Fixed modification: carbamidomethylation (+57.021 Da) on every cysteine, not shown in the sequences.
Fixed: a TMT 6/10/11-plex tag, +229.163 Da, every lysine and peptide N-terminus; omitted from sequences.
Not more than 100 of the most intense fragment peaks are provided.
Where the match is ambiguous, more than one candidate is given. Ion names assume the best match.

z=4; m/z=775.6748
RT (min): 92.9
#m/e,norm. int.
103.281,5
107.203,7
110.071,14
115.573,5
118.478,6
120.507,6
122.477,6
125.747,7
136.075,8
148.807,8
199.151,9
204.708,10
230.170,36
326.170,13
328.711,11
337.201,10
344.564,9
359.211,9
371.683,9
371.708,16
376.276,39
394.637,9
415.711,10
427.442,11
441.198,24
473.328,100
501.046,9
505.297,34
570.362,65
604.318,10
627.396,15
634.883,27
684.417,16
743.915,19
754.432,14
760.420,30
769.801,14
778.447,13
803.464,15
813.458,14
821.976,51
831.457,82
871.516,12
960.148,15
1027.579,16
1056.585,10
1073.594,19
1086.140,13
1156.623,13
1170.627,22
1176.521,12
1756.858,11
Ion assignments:
230.170 cleaved tag
326.170 int. PVE
376.276 y1
441.198 int. PVED
473.328 y2
505.297 b2
570.362 y6++
634.883 y7++
684.417 y8++
760.420 b5
803.464 a6
821.976 y11++
831.457 b6
871.516 y12++
1027.579 b8
1156.623 b9
Candidates:
  FQPASAPVEDSVSSTVEPKPDPK, probability 99%
Formula: C130[13C]12H226N29[15N]3O44
Theoretical neutral mass: 3098.6744 Da
Explained intensity: 59%
Bond coverage: 12 of 22
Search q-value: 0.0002
From protein: TOG domain-containing protein (CKAP5, A0ABI7XVF3)
Observed mass: 3098.670 Da
Order taken from the database: F1-Q2, P3-S5, P7-V8, D10-S11, S13-T15, P18-D21

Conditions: Organism: Felis catus. The digest was prepared with trypsin. Spectrometer: Orbitrap Fusion Lumos.